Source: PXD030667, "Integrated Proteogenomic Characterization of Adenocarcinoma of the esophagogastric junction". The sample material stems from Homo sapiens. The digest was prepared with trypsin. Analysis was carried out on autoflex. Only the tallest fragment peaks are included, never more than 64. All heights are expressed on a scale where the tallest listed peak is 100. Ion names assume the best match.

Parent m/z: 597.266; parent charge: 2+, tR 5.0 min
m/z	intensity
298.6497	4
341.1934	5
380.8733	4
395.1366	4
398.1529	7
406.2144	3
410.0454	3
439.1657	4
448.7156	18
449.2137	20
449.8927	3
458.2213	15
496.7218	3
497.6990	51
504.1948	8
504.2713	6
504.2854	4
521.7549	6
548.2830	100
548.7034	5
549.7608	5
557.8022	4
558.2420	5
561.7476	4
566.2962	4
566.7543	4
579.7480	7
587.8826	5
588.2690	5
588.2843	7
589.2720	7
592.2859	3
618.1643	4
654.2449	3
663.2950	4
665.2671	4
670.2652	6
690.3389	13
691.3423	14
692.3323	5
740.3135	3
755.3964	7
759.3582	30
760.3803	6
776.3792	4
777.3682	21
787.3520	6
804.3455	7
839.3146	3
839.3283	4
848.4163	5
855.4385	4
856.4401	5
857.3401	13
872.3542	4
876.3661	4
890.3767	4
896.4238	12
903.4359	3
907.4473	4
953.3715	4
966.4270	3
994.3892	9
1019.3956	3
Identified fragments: y4 504.2713 | y6 +GE 690.3389 | y7 +S[+79.9663] 857.3401 | y8 +H 994.3892 | y8 2+ 497.6990 | y9 2+ +K 561.7476 | b4 504.1948 | b8 890.3767 | y7-H3PO4 759.3582 | y7-H2O 839.3283 | y8-H3PO4 896.4238 | y8-H3PO4 2+ 448.7156 | b4-H3PO4 406.2144 | b6-H3PO4 592.2859 | b8-H2O 872.3542 | precursor-H3PO4 2+ 548.2830 | precursor-H2O 2+ 588.2690 | y8-H3PO4 2+ M+1 449.2137
Sequence: AKHS[+79.9663]GEISER (confidence 99%)
Theoretical neutral mass: 1192.5238 Da
Explained intensity: 56%
Bond coverage: 6 of 9
Protein: B-cell scaffold protein with ankyrin repeats (BANK1, Q8NDB2)
Location: 172-181
Precursor neutral mass: 1192.517 Da
Residues whose order the peaks leave open: G5-E6, I7-S8, E9-R10